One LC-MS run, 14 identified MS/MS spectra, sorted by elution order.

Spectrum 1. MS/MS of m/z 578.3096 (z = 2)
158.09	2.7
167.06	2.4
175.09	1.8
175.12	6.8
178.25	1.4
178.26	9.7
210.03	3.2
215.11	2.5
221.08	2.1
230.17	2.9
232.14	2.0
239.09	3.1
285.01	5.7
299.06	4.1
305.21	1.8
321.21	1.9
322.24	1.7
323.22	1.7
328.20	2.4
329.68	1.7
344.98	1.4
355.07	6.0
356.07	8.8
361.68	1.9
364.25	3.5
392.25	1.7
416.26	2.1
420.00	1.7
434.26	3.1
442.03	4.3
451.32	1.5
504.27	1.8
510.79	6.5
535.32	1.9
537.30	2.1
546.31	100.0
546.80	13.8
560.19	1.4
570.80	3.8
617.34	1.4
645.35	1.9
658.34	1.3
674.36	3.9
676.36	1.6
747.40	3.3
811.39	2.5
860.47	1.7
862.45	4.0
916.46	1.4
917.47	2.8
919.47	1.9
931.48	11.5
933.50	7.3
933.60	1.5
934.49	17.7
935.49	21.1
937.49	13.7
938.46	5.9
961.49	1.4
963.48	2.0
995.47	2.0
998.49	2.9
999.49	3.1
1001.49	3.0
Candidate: [TMTpro]-SM[Oxidation]NSALGR
Probability correct: 0.90
Error: +0.7 ppm; Bond coverage: 6 of 7; Source protein: Aminoacyl tRNA synthase complex-interacting multifunctional protein 2 (Aimp2, Q8R010); Location: 258-265
Marked peaks: 158.09 (y1-NH3), 175.12 (y1), 215.11 (y2-NH3), 232.14 (y2), 305.21 (intact tag), 328.20 (y3-NH3), 364.25 (a1), 392.25 (b1), 416.26 (y4), 546.31 (prec-CH4SO 2+), 617.34 (y6), 676.36 (b4-CH4SO), 747.40 (b5-CH4SO), 811.39 (b5), 963.48 (b7-H2O)

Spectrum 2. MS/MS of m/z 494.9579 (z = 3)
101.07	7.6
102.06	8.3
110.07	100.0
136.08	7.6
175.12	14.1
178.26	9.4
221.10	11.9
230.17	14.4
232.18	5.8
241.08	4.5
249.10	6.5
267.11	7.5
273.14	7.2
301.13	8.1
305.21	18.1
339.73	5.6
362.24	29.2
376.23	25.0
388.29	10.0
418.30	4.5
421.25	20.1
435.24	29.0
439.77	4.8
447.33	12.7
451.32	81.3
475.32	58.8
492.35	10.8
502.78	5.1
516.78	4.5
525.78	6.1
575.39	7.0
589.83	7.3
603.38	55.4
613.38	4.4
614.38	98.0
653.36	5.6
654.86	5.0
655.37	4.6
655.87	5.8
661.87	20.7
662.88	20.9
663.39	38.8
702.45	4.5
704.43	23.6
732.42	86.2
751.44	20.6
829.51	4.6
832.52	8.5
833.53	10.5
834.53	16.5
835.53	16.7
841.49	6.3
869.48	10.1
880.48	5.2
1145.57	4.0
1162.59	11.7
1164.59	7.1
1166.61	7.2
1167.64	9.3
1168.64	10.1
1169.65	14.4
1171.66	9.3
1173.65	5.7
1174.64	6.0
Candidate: [TMTpro]-GIQEHYK[TMTpro]
Probability correct: 0.99
Error: +2.1 ppm; Bond coverage: 6 of 6; Source protein: LYR motif-containing protein 9 (Lyrm9, Q3UN90); Location: 31-37
Marked peaks: 101.07 (imm(Q)), 102.06 (imm(E)), 110.07 (imm(H)), 136.08 (imm(Y)), 249.10 (internal EH-H2O), 267.11 (internal EH), 273.14 (internal HY-CO), 301.13 (internal HY), 305.21 (intact tag), 362.24 (b1), 376.23 (y3 2+), 435.24 (b5 2+), 447.33 (a2), 451.32 (y1), 475.32 (b2), 516.78 (b6 2+), 575.39 (a3), 603.38 (b3), 614.38 (y2), 704.43 (a4), 732.42 (b4), 751.44 (y3), 841.49 (a5), 869.48 (b5), 880.48 (y4)

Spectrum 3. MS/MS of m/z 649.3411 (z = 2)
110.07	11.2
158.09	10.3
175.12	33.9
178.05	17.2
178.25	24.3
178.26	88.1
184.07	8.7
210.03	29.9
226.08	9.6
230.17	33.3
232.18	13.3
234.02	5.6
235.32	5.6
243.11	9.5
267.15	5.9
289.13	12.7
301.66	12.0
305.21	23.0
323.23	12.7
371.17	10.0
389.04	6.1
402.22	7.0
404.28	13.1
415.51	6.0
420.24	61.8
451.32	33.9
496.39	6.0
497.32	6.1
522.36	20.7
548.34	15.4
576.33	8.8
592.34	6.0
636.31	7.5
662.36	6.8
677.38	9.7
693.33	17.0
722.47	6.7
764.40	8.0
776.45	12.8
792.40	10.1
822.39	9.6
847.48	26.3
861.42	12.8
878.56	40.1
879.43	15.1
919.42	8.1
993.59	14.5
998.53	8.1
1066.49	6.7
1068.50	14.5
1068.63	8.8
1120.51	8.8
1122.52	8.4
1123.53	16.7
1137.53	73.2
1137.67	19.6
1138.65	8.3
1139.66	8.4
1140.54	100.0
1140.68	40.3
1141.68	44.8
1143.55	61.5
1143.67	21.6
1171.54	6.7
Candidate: [TMTpro]-GNC[Carbamidomethyl]GVSIMR
Probability correct: 0.90
Error: +5.6 ppm; Bond coverage: 6 of 8; Source protein: Uracil phosphoribosyltransferase homolog (Uprt, B1AVZ0); Location: 179-187
Marked peaks: 158.09 (y1-NH3), 175.12 (y1), 289.13 (y2-NH3), 305.21 (intact tag), 402.22 (y3-NH3), 636.31 (b3), 662.36 (y6), 693.33 (b4), 764.40 (a5), 792.40 (b5), 822.39 (y7), 861.42 (b6-H2O), 879.43 (b6), 919.42 (y8-NH3)
Probably co-isolated: [TMTpro]-DGVTVAK[TMTpro] (2+), giving 451.32 (y1), 522.36 (y2), 576.33 (b3), 677.38 (b4), 722.47 (y4), 776.45 (b5), 847.48 (b6), 878.56 (y6)

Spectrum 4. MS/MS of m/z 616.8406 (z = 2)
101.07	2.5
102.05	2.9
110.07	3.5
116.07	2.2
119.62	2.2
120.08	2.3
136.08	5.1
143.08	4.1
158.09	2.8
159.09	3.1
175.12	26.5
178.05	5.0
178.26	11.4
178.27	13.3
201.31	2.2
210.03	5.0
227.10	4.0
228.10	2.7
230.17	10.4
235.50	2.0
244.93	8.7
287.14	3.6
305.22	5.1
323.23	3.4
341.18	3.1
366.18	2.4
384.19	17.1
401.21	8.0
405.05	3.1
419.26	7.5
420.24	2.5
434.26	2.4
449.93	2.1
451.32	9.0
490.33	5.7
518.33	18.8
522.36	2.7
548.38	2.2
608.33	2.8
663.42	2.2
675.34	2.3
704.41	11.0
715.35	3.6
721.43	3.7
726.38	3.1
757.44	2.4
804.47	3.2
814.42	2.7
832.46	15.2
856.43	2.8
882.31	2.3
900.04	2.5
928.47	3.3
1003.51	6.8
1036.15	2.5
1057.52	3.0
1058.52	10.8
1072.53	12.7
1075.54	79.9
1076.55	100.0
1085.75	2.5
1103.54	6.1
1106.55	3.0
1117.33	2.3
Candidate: [TMTpro]-NVWQPER
Probability correct: 0.98
Error: +2.6 ppm; Bond coverage: 5 of 6; Source protein: Epsilon-sarcoglycan (Sgce, O70258); Location: 189-195
Marked peaks: 101.07 (imm(Q)), 102.05 (imm(E)), 158.09 (y1-NH3), 159.09 (imm(W)), 175.12 (y1), 287.14 (y2-NH3), 305.22 (intact tag), 384.19 (y3-NH3), 401.21 (y3), 419.26 (b1), 490.33 (a2), 518.33 (b2), 608.33 (prec-NH3 2+), 704.41 (b3), 715.35 (y5), 804.47 (a4), 814.42 (y6), 832.46 (b4)

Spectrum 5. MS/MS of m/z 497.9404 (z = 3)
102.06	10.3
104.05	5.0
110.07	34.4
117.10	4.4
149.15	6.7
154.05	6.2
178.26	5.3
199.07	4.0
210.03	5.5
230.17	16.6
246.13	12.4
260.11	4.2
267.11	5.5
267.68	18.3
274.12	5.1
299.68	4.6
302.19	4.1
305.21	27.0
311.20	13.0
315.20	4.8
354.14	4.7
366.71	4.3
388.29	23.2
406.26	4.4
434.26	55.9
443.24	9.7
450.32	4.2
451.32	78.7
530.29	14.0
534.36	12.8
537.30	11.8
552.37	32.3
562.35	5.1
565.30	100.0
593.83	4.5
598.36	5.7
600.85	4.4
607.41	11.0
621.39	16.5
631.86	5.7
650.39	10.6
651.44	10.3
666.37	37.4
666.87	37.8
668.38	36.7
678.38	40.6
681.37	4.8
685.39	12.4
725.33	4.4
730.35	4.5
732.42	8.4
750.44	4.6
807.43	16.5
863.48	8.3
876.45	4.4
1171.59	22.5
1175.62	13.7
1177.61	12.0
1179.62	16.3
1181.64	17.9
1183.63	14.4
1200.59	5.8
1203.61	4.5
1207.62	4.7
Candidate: [TMTpro]-EMIESM[Oxidation]K[TMTpro]
Probability correct: 0.99
Error: +1.6 ppm; Bond coverage: 6 of 6; Source protein: NAD(P) transhydrogenase, mitochondrial (Nnt, Q61941); Location: 332-338
Marked peaks: 102.06 (imm(E)), 104.05 (imm(M)), 267.68 (y2-CH4SO 2+), 299.68 (y2 2+), 305.21 (intact tag), 406.26 (a1), 434.26 (b1), 451.32 (y1), 534.36 (y2-CH4SO), 537.30 (a2), 565.30 (b2), 598.36 (y2), 621.39 (y3-CH4SO), 650.39 (a3), 678.38 (b3), 685.39 (y3), 750.44 (y4-CH4SO), 807.43 (b4), 876.45 (b5-H2O)

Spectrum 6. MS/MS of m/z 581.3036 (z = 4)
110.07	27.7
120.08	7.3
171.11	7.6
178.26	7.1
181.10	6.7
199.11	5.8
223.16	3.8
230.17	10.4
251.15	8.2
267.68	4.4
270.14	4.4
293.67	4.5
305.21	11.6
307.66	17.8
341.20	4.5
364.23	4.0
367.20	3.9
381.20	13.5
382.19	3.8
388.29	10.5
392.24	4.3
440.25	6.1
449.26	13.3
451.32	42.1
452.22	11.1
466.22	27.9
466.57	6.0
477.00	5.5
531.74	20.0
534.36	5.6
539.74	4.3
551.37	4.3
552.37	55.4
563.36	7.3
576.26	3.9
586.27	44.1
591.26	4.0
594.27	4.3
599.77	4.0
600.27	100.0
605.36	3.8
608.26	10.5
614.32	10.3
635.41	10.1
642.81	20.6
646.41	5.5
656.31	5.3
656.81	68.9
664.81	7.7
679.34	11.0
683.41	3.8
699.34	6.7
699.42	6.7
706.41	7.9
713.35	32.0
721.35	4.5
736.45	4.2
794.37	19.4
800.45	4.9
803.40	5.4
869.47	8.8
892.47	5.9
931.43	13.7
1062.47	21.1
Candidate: [TMTpro]-C[Carbamidomethyl]VDDHMHLIPTM[Oxidation]TK[TMTpro]
Probability correct: 0.99
Error: +1.1 ppm; Bond coverage: 10 of 13; Source protein: Protein FAM136A (Fam136a, Q9CR98); Location: 114-127
Marked peaks: 110.07 (imm(H)), 171.11 (internal PT-CO), 181.10 (internal PT-H2O), 199.11 (internal PT), 223.16 (internal HL-CO), 251.15 (internal HL), 267.68 (y2-H2O 2+), 305.21 (intact tag), 341.20 (y3-H2O 2+), 364.23 (internal HLI), 382.19 (internal MHL), 440.25 (y5-H2O 2+), 449.26 (y5 2+), 451.32 (y1), 466.22 (b5 2+), 531.74 (b6 2+), 534.36 (y2-H2O), 552.37 (y2), 591.26 (b7-H2O 2+), 600.27 (b7 2+), 635.41 (y3-CH4SO), 656.81 (b8 2+), 679.34 (b3), 713.35 (b9 2+), 736.45 (y4-CH4SO), 794.37 (b4), 800.45 (y4), 803.40 (b11-H2O 2+), 931.43 (b5), 1062.47 (b6)

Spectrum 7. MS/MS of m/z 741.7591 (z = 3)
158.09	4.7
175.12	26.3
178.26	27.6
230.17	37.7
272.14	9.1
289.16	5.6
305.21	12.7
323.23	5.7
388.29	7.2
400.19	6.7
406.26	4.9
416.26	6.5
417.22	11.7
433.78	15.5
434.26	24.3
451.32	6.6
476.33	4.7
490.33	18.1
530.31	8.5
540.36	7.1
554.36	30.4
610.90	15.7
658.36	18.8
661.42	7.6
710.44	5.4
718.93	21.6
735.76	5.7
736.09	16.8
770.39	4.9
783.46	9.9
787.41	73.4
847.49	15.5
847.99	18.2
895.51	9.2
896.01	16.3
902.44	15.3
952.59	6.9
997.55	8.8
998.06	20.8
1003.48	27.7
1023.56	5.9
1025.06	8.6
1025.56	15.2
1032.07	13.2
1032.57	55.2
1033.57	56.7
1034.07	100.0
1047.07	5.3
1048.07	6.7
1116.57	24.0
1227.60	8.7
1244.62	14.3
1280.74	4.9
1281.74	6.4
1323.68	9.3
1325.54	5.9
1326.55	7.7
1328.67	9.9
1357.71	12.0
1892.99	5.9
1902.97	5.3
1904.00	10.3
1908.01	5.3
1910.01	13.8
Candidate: [TMTpro]-EK[TMTpro]LQLTDEQLQNR
Probability correct: 0.99
Error: +1.7 ppm; Bond coverage: 12 of 12; Source protein: von Willebrand factor A domain-containing protein 8 (Vwa8, Q8CC88); Location: 554-566
Marked peaks: 158.09 (y1-NH3), 175.12 (y1), 272.14 (y2-NH3), 289.16 (y2), 305.21 (intact tag), 400.19 (y3-NH3), 406.26 (a1), 417.22 (y3), 433.78 (b2 2+), 434.26 (b1), 490.33 (b3 2+), 530.31 (y4), 554.36 (b4 2+), 610.90 (b5 2+), 658.36 (y5), 661.42 (b6 2+), 718.93 (b7 2+), 735.76 (prec-H2O 3+), 736.09 (prec-NH3 3+), 783.46 (b8 2+), 787.41 (y6), 847.49 (b9 2+), 847.99 (b9 2+ isotope), 895.51 (y12 2+), 896.01 (y12 2+ isotope), 902.44 (y7), 1003.48 (y8), 1116.57 (y9), 1227.60 (y10-NH3), 1244.62 (y10), 1357.71 (y11)

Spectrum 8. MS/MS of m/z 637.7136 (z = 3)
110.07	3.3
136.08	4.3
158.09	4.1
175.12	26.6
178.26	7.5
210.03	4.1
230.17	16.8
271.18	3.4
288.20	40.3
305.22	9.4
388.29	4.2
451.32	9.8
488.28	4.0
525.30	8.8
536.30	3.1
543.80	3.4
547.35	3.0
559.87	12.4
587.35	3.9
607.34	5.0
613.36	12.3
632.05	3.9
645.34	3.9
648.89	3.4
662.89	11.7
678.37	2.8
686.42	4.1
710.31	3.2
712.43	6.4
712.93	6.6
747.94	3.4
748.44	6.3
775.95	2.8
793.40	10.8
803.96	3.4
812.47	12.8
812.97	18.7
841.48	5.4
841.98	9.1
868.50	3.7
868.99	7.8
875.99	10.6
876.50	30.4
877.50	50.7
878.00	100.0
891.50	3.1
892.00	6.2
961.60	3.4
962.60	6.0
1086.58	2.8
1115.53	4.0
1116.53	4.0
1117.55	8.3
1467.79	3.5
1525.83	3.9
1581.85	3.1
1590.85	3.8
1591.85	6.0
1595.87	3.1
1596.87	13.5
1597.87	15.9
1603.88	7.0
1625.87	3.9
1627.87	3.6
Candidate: [TMTpro]-GSSAADK[TMTpro]VVAEIR
Probability correct: 0.99
Error: +5.6 ppm; Bond coverage: 10 of 12; Source protein: Peroxisomal multifunctional enzyme type 2 (Hsd17b4, P51660); Location: 51-63
Marked peaks: 158.09 (y1-NH3), 175.12 (y1), 271.18 (y2-NH3), 288.20 (y2), 305.22 (intact tag), 488.28 (y4), 536.30 (b3), 559.87 (y7 2+), 587.35 (y5), 607.34 (b4), 613.36 (b7 2+), 662.89 (b8 2+), 678.37 (b5), 686.42 (y6), 712.43 (b9 2+), 712.93 (b9 2+ isotope), 747.94 (b10 2+), 793.40 (b6), 812.47 (b11 2+), 812.97 (b11 2+ isotope)

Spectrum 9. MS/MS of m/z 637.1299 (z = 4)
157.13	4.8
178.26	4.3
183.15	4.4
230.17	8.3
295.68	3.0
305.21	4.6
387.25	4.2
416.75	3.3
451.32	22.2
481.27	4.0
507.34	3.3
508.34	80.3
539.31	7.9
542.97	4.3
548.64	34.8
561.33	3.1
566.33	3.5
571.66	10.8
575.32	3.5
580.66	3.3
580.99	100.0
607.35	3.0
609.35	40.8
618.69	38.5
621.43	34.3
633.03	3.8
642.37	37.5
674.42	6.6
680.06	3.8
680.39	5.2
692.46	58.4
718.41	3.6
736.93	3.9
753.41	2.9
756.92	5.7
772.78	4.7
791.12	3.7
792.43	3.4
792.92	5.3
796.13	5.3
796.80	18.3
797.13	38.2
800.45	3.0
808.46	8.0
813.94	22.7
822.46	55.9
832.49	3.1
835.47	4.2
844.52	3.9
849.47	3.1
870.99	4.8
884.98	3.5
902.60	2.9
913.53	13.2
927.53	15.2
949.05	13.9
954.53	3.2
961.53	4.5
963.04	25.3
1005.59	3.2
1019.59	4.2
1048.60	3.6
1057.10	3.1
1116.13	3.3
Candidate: [TMTpro]-ERIEEIRLEGNPIALGK[TMTpro]
Probability correct: 0.99
Error: +0.8 ppm; Bond coverage: 10 of 16; Source protein: Mimecan (Ogn, Q62000); Location: 265-281
Marked peaks: 295.68 (b2 2+), 305.21 (intact tag), 416.75 (b4 2+), 451.32 (y1), 481.27 (b5 2+), 508.34 (y2), 548.64 (b11 3+), 580.99 (b12 3+), 607.35 (b7-NH3 2+), 618.69 (b13 3+), 621.43 (y3), 642.37 (b14 3+), 680.06 (b15 3+), 680.39 (b15 3+ isotope), 692.46 (y4), 736.93 (b9 2+), 756.92 (b10-NH3 2+), 813.94 (b11-NH3 2+), 822.46 (b11 2+), 832.49 (b4), 870.99 (b12 2+), 902.60 (y6), 913.53 (y14-NH3 2+), 927.53 (b13 2+), 954.53 (b14-NH3 2+), 961.53 (b5), 963.04 (b14 2+), 1019.59 (b15 2+)

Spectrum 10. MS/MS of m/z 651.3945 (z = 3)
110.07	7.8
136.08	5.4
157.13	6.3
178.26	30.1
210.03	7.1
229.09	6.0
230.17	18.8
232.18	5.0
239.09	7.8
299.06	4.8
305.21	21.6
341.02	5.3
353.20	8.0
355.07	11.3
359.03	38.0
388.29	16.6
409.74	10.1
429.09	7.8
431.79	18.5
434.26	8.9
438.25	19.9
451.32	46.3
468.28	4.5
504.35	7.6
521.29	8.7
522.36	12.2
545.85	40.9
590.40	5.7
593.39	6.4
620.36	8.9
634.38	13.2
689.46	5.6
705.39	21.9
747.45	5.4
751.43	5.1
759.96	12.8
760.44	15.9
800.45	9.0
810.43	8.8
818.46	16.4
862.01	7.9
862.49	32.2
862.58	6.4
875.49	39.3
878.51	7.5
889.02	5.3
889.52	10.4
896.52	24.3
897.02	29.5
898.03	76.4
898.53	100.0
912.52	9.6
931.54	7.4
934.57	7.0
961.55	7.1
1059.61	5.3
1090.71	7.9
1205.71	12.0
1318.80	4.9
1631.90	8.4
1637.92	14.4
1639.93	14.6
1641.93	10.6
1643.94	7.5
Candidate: [TMTpro]-ESIIDVEGVVRK[TMTpro]
Probability correct: 0.99
Error: +0.9 ppm; Bond coverage: 8 of 11; Source protein: Aspartate--tRNA ligase, cytoplasmic (Dars1, Q922B2); Location: 111-122
Marked peaks: 305.21 (intact tag), 431.79 (y5 2+), 434.26 (b1), 451.32 (y1), 521.29 (b2), 545.85 (y7 2+), 590.40 (y2-NH3), 634.38 (b3), 689.46 (y3-NH3), 747.45 (b4), 751.43 (b11 2+), 759.96 (y11 2+), 862.49 (b5), 862.58 (y5), 961.55 (b6), 1205.71 (y8), 1318.80 (y9)

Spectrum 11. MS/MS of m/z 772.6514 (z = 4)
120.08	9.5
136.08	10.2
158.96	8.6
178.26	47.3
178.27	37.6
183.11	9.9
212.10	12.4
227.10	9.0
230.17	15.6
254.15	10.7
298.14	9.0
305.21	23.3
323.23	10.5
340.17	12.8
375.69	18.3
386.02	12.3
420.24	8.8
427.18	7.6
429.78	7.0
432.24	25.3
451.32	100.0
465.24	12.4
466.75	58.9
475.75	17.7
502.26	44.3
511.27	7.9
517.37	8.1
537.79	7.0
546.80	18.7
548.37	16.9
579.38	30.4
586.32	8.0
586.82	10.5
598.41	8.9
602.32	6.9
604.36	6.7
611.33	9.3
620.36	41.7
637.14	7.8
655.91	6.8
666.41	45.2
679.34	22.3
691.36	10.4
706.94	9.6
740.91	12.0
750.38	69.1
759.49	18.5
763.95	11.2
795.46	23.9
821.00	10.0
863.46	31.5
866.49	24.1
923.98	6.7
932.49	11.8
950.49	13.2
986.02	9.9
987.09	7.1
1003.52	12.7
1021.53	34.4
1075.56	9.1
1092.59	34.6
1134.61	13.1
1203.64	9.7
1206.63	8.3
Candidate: [TMTpro]-C[Carbamidomethyl]VDALSAISVQTATC[Carbamidomethyl]NPEAESQK[TMTpro]
Probability correct: 0.90
Error: +8.3 ppm; Bond coverage: 14 of 22; Source protein: Macrophage mannose receptor 1 (Mrc1, Q61830); Location: 35-57
Marked peaks: 212.10 (internal NP), 227.10 (internal PE), 298.14 (internal PEA), 305.21 (intact tag), 427.18 (internal PEAE), 451.32 (y1), 465.24 (b1), 537.79 (y7-H2O 2+), 546.80 (y7 2+), 579.38 (y2), 666.41 (y3), 679.34 (b3), 750.38 (b4), 795.46 (y4), 863.46 (b5), 866.49 (y5), 932.49 (b6-H2O), 950.49 (b6), 1003.52 (b7-H2O), 1021.53 (b7), 1075.56 (y7-NH3), 1092.59 (y7), 1134.61 (b8), 1203.64 (b9-H2O), 1206.63 (y8)

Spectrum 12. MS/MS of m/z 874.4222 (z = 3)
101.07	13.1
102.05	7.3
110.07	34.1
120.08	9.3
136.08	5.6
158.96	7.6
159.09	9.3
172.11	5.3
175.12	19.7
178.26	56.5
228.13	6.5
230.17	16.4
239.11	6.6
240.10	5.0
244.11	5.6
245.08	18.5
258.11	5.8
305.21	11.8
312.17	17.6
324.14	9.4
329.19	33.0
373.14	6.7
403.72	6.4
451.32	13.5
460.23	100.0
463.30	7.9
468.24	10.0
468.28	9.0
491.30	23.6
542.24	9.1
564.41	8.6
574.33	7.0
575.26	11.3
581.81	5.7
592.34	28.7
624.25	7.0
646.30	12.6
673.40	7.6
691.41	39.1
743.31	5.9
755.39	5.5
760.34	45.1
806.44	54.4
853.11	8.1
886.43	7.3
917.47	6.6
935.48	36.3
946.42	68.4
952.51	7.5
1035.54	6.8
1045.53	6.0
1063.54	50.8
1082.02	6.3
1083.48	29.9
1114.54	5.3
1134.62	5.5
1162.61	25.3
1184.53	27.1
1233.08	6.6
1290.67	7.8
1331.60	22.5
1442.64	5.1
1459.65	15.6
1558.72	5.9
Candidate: [TMTpro]-WTVDEQVQFTHWNADMPGR
Probability correct: 0.99
Error: -0.2 ppm; Bond coverage: 17 of 18; Source protein: Macrophage mannose receptor 1 (Mrc1, Q61830); Location: 578-596
Marked peaks: 101.07 (imm(Q)), 102.05 (imm(E)), 110.07 (imm(H)), 120.08 (imm(F)), 159.09 (imm(W)), 175.12 (y1), 228.13 (internal QV), 239.11 (internal TH), 240.10 (internal EQ-H2O), 245.08 (internal DE), 258.11 (internal EQ), 305.21 (intact tag), 312.17 (y3-NH3), 324.14 (internal HW), 329.19 (y3), 373.14 (internal DEQ), 460.23 (y4), 463.30 (a1), 491.30 (b1), 542.24 (y9 2+), 574.33 (b2-H2O), 575.26 (y5), 592.34 (b2), 646.30 (y6), 673.40 (b3-H2O), 691.41 (b3), 743.31 (y7-NH3), 760.34 (y7), 806.44 (b4), 917.47 (b5-H2O), 935.48 (b5), 946.42 (y8), 1035.54 (a6), 1045.53 (b6-H2O), 1063.54 (b6), 1083.48 (y9), 1134.62 (a7), 1162.61 (b7), 1184.53 (y10), 1290.67 (b8), 1331.60 (y11), 1442.64 (y12-NH3), 1459.65 (y12), 1558.72 (y13)

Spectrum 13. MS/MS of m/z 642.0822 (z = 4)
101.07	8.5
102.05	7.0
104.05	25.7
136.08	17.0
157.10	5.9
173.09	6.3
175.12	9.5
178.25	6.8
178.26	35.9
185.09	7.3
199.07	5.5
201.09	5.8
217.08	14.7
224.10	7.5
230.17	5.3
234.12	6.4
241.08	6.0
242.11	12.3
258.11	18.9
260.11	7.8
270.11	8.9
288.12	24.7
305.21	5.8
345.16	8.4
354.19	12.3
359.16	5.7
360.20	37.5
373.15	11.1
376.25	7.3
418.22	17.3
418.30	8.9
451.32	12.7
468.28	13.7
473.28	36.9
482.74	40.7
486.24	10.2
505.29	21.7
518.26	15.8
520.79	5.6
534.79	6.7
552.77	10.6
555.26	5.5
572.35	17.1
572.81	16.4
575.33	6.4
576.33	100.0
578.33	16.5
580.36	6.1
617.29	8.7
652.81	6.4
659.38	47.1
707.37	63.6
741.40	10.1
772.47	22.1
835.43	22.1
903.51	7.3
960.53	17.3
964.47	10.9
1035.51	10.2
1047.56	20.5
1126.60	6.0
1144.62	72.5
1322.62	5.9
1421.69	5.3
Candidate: [TMTpro]-AEAMQEASEAVPSGMLSVLGQR
Probability correct: 0.99
Error: +3.8 ppm; Bond coverage: 18 of 21; Source protein: Malonyl-CoA-acyl carrier protein transacylase, mitochondrial (Mcat, Q8R3F5); Location: 177-198
Marked peaks: 101.07 (imm(Q)), 102.05 (imm(E)), 104.05 (imm(M)), 157.10 (internal PS-CO), 173.09 (internal EA-CO), 175.12 (y1), 185.09 (internal PS), 199.07 (internal SE-H2O), 201.09 (internal EA), 217.08 (internal SE), 224.10 (internal PSG-H2O), 242.11 (internal PSG), 258.11 (internal QE), 260.11 (internal MQ), 270.11 (internal EAS-H2O), 288.12 (internal EAS), 305.21 (intact tag), 359.16 (internal ASEA), 360.20 (y3), 373.15 (internal PSGM), 376.25 (b1), 473.28 (y4), 486.24 (internal PSGML), 505.29 (b2), 572.35 (y5), 572.81 (y11 2+), 576.33 (b3), 659.38 (y6), 707.37 (b4), 772.47 (y7), 835.43 (b5), 903.51 (y8), 960.53 (y9), 964.47 (b6), 1035.51 (b7), 1047.56 (y10), 1126.60 (y11-H2O), 1144.62 (y11), 1322.62 (b10), 1421.69 (b11)

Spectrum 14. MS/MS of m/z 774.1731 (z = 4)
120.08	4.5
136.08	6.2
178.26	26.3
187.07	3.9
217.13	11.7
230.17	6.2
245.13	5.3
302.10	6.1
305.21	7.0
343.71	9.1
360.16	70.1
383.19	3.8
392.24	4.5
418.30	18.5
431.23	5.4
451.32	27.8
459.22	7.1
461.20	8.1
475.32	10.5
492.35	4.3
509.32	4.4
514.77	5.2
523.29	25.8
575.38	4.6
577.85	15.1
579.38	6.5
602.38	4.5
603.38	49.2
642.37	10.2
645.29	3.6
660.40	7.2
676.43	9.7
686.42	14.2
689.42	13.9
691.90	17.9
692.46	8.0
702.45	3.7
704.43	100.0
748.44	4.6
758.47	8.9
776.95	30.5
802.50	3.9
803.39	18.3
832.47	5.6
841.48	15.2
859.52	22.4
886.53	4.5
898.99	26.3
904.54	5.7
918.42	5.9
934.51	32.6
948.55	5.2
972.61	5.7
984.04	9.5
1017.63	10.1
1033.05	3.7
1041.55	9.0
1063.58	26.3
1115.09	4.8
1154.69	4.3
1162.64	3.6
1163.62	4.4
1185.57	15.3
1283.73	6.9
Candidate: [TMTpro]-LGQTPFDVADEGLVEHLEM[Oxidation]LQK[TMTpro]
Probability correct: 0.90
Error: +9.2 ppm; Bond coverage: 10 of 21; Source protein: Protein phosphatase 1 regulatory subunit 12B (Ppp1r12b, Q8BG95); Location: 282-303
Marked peaks: 120.08 (imm(F)), 302.10 (internal DEG), 305.21 (intact tag), 360.16 (internal PFD), 418.30 (b1), 451.32 (y1), 459.22 (internal PFDV), 461.20 (internal TPFD), 475.32 (b2), 575.38 (a3), 579.38 (y2), 603.38 (b3), 645.29 (internal PFDVAD), 676.43 (a4), 686.42 (b4-H2O), 692.46 (y3), 704.43 (b4), 904.54 (y5-CH4SO), 948.55 (b6), 1017.63 (y6-CH4SO), 1063.58 (b7), 1154.69 (y7-CH4SO), 1162.64 (b8), 1283.73 (y8-CH4SO)

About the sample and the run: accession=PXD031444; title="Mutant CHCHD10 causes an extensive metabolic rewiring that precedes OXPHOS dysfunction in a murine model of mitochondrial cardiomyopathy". The sample comes from Mus musculus. The enzyme used for digestion was trypsin. Measured on Orbitrap Fusion Lumos (HCD).